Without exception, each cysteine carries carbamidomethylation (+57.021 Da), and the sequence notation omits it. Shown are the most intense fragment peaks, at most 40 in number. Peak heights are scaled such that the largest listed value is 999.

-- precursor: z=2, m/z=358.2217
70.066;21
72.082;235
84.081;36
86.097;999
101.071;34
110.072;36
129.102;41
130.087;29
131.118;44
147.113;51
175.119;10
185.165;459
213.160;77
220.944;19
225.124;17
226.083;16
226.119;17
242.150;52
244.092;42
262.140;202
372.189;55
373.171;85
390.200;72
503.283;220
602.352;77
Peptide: LVALGDK
Probability: 80%
Competing matches: LVLAGDK [5%]; LVVDAAK [5%]
Peaks accounted for (first sequence): imm(V) (72.08), imm(K-NH3) (84.08), imm(L/I) (86.10), y_1-H2O+ (129.10), y_1-NH3+ (130.09), y_1+ (147.11), a_2+ (185.17), b_2+ (213.16), internal ALG (242.15), y_2+ (262.14), y_5+ (503.28), y_6+ (602.35)

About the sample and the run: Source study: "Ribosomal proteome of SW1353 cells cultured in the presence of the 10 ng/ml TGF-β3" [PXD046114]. The sample originates from Homo sapiens. Sample details: strain: SW1353; material: isolated ribosomes (cytoplasmic fraction); treatment: TGF-beta3; dose: 10 ng/ml; time: 3 days; medium: DMEM high glucose with 10% fetal calf serum; extract: sucrose cushion ribosome pellet. The enzyme used for digestion was trypsin. MS instrument: Q Exactive HF.